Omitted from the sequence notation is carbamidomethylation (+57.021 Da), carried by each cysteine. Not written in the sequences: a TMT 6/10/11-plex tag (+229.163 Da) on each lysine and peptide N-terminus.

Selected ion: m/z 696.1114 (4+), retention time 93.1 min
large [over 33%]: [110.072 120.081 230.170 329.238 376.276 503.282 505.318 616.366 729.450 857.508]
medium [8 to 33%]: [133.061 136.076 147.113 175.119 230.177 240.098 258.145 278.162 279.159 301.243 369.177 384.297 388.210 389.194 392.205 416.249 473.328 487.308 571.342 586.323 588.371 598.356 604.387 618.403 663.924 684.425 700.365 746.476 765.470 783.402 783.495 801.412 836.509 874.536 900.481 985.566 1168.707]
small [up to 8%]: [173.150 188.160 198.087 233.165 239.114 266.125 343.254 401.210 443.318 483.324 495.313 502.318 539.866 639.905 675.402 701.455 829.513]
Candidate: VPCNTVFGSQHQM[Oxidation]DVAFLEK (very strong)
Modified residues: oxidation on M13
Molecular formula: C117[13C]8H195N29[15N]2O36S2
Mass error: +4.8 ppm
Intensity explained: 45%
Cleavages seen: 10 of 19
Source protein: Pyridoxal-dependent decarboxylase domain-containing protein 1 (PDXDC1, Q6P996)
Location: 204-223
Organism: Homo sapiens
Order taken from the database: P2-C3, F7-V15
Identified fragments: 230.170 intact tag; 120.081 imm(F); 505.318 y2; 376.276 y1; 329.238 b1; 110.072 imm(H); 618.403 y3; 586.323 b3; 301.243 a1; 783.402 b5-H2O; 801.412 b5; 765.470 y4; 836.509 y5; 487.308 y2-H2O; 700.365 b4; 900.481 b6

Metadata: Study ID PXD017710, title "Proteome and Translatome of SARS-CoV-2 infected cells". Organism of origin: Homo sapiens. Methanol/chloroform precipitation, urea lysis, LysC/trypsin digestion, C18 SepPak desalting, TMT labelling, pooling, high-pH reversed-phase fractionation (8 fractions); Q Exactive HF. Sample details: run type: fraction series; material: cells; fraction: 7. Proteolytic enzyme: trypsin. How were the spectra acquired? On Q Exactive HF, using HCD.